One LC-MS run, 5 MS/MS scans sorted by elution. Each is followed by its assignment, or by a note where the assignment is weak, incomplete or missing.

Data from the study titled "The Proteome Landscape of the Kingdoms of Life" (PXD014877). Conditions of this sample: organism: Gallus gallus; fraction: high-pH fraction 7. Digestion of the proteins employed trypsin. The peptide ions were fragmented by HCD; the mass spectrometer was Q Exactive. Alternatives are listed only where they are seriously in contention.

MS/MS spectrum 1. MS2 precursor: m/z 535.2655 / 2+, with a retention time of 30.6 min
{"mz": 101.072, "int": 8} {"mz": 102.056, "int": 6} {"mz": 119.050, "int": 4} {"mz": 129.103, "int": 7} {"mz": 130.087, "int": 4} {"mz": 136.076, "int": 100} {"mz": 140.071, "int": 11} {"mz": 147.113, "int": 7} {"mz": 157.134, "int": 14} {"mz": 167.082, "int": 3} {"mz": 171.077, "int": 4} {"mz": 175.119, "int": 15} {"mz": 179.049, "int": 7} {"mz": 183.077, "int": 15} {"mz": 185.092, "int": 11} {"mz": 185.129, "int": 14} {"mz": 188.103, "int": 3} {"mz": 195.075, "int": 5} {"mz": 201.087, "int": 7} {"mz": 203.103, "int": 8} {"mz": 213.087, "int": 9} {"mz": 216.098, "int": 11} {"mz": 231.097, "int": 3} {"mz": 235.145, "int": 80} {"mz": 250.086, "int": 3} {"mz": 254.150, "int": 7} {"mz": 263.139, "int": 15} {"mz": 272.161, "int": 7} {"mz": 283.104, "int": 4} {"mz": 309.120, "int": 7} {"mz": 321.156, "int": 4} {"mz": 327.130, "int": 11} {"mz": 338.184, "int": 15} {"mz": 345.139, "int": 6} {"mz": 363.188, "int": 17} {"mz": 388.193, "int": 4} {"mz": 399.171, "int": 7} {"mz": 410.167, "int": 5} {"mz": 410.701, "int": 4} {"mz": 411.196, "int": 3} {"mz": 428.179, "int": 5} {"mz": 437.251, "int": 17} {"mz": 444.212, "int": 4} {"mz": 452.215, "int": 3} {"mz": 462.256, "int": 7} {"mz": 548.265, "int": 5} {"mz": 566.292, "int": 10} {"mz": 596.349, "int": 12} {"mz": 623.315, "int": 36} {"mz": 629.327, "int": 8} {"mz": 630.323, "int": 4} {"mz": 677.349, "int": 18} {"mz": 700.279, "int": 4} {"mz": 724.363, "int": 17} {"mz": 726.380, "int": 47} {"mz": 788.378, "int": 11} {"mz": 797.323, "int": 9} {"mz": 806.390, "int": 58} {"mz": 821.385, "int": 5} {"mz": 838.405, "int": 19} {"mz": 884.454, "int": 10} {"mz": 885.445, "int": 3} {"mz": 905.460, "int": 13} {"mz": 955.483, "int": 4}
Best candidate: YVESQVSEK as its M+1 isotope
Chance of being right: 0.99
Molecular formula: C46H73N11O18
Theoretical neutral mass: 1067.5135 Da
Backbone bonds with an ion: 6 of 8
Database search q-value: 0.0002
Fragment assignments: 136.08 imm. Y; 235.15 a2; 806.39 y7; 677.35 y6; 363.19 y3; 263.14 b2; 905.46 y8; 788.38 y7-H2O; 327.13 internal ESQ-H2O; 216.10 internal SQ; 101.07 imm. Q; 129.10 y1-H2O; 147.11 y1; 462.26 y4; 102.06 imm. E; 345.14 internal ESQ; 444.21 internal VESQ; 130.09 y1-NH3; 188.10 internal SQ-CO

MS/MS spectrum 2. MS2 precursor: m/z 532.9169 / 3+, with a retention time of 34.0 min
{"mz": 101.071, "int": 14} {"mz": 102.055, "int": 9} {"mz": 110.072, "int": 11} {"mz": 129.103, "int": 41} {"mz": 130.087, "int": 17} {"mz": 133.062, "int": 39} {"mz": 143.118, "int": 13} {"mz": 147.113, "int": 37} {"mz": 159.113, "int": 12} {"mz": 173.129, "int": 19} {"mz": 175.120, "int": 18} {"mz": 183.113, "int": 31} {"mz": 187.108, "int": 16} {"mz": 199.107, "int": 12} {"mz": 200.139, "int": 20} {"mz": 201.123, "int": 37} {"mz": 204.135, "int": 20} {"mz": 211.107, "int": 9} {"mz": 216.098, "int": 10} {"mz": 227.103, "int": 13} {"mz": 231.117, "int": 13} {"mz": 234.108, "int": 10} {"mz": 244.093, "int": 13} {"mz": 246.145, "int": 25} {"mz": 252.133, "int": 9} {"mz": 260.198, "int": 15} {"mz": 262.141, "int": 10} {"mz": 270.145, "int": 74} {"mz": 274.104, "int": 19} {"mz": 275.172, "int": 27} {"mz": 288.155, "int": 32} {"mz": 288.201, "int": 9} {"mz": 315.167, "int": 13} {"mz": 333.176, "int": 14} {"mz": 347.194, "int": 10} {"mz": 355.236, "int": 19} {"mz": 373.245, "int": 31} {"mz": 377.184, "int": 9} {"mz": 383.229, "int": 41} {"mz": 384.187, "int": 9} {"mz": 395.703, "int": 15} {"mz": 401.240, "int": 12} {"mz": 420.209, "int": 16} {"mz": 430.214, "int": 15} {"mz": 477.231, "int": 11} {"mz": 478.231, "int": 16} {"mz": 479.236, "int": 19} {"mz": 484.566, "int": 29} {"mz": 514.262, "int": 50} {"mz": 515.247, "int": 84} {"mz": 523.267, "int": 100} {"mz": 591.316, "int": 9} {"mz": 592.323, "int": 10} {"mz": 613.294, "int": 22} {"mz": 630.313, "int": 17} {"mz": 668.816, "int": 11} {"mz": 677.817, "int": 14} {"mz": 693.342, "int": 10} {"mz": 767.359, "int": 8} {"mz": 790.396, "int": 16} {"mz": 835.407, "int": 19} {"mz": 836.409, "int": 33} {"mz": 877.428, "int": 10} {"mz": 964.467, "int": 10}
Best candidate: SGPEGGSVSAHGPEAEK as its M+1 isotope
Chance of being right: 0.90
Molecular formula: C65H102N20O27
Theoretical neutral mass: 1594.7223 Da
Backbone bonds with an ion: 7 of 16
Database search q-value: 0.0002
Fragment assignments: 129.10 y1-H2O; 147.11 y1; 484.57 y15^3; 613.29 y13^2; 130.09 y1-NH3; 630.31 y6; 677.82 y14^2; 668.82 y14-H2O^2; 110.07 imm. H; 347.19 y3; 384.19 y7^2; 102.06 imm. E; 767.36 y7

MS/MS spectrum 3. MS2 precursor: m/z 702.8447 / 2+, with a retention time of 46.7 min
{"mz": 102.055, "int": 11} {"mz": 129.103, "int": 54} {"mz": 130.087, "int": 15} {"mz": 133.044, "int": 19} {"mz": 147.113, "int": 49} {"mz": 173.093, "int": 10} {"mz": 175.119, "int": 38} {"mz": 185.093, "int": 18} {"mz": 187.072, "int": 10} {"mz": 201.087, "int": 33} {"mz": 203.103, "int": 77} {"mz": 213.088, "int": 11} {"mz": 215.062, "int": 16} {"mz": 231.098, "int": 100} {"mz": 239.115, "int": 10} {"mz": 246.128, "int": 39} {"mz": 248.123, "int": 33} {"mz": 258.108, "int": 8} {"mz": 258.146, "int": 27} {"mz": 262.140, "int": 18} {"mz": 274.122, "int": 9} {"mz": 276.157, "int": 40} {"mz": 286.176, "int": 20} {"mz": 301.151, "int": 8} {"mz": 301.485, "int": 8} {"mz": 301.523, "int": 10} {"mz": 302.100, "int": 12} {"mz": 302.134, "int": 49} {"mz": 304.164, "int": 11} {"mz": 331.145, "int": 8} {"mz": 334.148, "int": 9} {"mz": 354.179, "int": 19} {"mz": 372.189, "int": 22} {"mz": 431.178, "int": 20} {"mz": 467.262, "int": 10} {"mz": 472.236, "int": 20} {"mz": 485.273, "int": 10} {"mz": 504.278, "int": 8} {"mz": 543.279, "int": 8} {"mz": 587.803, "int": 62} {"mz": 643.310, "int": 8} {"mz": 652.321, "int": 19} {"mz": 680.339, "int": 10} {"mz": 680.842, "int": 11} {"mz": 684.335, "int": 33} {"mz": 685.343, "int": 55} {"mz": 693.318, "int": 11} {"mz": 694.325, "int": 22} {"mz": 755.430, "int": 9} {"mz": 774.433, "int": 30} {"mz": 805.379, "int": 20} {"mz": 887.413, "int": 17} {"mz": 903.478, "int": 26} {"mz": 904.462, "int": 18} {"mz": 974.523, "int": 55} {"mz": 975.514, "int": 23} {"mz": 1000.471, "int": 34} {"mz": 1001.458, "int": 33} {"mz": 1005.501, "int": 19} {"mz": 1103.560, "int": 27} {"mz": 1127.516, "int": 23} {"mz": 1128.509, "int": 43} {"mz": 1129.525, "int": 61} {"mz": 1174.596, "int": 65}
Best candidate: TEAEAEK(cam)ALEEK
Chance of being right: 0.70
Fragment assignments: 231.10 b2; 203.10 a2; 1174.60 y10; 587.80 y10^2; 974.52 y8; 129.10 y1-H2O; 302.13 b3; 147.11 y1; 276.16 y2; 201.09 internal EA; 774.43 y6; 258.15 y2-H2O; 1103.56 y9; 903.48 y7; 694.33 precursor-NH3^2; 431.18 b4; 652.32 y11^2; 887.41 b8; 130.09 y1-NH3; 213.09 b2-H2O; 102.06 imm. E; 173.09 internal EA-CO; 543.28 y9-H2O^2

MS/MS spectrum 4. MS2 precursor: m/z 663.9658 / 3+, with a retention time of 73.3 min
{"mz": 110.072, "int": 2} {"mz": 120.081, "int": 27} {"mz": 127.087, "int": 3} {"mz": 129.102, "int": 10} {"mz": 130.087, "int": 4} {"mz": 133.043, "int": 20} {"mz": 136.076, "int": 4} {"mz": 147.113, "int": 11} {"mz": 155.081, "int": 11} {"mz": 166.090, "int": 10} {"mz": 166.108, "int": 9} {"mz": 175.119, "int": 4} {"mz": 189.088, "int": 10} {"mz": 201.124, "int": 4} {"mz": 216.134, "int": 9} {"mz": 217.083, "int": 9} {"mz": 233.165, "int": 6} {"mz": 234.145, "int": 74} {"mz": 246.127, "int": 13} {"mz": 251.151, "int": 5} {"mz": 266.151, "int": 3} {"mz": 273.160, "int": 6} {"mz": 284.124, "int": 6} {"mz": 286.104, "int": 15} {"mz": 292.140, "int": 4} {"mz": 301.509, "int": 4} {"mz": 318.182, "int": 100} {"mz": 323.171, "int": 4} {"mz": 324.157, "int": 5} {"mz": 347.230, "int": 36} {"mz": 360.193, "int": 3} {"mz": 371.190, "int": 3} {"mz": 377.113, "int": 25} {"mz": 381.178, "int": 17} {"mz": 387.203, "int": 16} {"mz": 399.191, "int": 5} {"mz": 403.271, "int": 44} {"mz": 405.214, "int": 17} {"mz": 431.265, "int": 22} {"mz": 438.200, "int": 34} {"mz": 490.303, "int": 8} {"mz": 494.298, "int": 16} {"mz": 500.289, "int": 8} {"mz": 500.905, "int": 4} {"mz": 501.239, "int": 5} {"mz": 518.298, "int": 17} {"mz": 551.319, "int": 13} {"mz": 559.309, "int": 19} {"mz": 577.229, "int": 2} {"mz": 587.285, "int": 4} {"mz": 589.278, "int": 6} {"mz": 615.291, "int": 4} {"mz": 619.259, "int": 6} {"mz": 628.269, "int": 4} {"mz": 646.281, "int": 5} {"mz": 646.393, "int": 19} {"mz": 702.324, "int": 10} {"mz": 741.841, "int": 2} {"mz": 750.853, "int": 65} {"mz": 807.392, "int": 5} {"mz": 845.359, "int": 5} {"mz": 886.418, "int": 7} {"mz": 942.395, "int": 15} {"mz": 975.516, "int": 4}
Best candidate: SEC(cam)LPPEPH(cam)PDDPESVK
Chance of being right: 0.70
Fragment assignments: 750.85 y13^2; 377.11 b3; 133.04 imm. C(cam); 559.31 y5; 147.11 y1; 702.32 y12^2; 189.09 a2; 129.10 y1-H2O; 217.08 b2; 886.42 y8; 589.28 y10^2; 324.16 internal PPE; 807.39 y14^2; 615.29 internal PPEPH(cam); 130.09 y1-NH3; 110.07 imm. H; 741.84 y13-H2O^2

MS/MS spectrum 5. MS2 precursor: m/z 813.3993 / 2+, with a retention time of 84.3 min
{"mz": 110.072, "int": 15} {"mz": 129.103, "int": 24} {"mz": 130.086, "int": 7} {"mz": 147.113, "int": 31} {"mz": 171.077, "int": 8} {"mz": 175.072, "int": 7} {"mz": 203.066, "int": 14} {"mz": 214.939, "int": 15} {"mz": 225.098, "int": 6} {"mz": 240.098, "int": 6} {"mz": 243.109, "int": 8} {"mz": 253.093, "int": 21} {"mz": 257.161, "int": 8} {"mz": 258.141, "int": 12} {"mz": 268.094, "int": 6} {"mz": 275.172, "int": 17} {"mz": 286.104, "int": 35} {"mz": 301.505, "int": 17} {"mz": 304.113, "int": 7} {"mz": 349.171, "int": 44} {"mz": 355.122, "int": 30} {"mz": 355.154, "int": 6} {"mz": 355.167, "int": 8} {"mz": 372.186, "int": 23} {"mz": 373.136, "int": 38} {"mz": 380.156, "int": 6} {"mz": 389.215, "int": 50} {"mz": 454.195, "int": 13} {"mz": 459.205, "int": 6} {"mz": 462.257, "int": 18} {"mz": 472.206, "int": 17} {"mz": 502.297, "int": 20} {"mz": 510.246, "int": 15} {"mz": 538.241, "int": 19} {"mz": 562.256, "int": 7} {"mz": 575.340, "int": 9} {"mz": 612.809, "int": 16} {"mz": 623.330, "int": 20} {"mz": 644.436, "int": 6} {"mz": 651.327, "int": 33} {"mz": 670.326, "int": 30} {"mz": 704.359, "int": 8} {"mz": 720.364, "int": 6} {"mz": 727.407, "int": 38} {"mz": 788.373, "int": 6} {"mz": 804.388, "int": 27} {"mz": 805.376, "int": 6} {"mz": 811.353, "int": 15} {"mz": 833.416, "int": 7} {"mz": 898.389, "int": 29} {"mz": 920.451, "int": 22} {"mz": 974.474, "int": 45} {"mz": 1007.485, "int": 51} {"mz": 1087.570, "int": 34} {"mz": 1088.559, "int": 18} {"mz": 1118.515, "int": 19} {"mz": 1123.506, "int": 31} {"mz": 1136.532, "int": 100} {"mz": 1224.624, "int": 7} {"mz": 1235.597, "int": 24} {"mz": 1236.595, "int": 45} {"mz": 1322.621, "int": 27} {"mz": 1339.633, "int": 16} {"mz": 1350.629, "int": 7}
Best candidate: WVDHLC(cam)SPQINQK as its M+1 isotope
Chance of being right: 0.99
Molecular formula: C71H109N21O21S
Theoretical neutral mass: 1623.7828 Da
Backbone bonds with an ion: 10 of 12
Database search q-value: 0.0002
Fragment assignments: 389.22 y3; 974.47 y8; 1236.60 b10; 727.41 y6; 1087.57 y9; 651.33 b5; 147.11 y1; 1123.51 b9; 670.33 y11^2; 898.39 b7; 1322.62 y11-NH3; 804.39 precursor-NH3^2; 129.10 y1-H2O; 372.19 y3-NH3; 253.09 internal DH; 502.30 y4; 623.33 a5; 538.24 b4; 275.17 y2; 612.81 y10^2; 1339.63 y11; 110.07 imm. H; 510.25 a4; 811.35 b6; 258.14 y2-NH3; 257.16 y2-H2O; 243.11 internal NQ; 1224.62 y10; 1350.63 b11; 130.09 y1-NH3; 562.26 b9^2; 225.10 internal DH-CO